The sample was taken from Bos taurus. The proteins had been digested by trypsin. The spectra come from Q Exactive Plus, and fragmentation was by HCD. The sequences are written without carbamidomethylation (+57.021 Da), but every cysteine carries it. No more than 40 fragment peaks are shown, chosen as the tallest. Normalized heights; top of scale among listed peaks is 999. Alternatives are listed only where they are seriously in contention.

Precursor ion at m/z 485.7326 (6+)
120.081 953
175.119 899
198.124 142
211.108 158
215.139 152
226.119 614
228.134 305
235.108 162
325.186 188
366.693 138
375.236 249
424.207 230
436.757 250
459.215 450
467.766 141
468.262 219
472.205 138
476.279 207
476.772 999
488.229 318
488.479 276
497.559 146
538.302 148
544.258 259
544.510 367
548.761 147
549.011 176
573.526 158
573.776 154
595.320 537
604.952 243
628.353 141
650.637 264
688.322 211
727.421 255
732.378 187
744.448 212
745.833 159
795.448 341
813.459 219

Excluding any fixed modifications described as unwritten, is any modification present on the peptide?
Yes, as follows: deamidation on N13.

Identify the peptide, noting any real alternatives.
{"VQEDFVEIHGKHN[Deamidated]ERQDDHGYISR": "fairly confident", "VQEDFVEIHGKHNERQ[Deamidated]DDHGYISR": "doubtful"}

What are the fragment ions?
[(120.081, "imm. F"), (175.119, "y1"), (211.108, "b2-NH3"), (228.134, "b2"), (366.693, "y6++"), (375.236, "y3"), (424.207, "y7++"), (459.215, "y11+++"), (472.205, "b4"), (497.559, "y12+++"), (538.302, "y4"), (595.320, "y5"), (604.952, "y15+++"), (650.637, "y16+++"), (688.322, "y11++"), (732.378, "y6"), (745.833, "y12++")]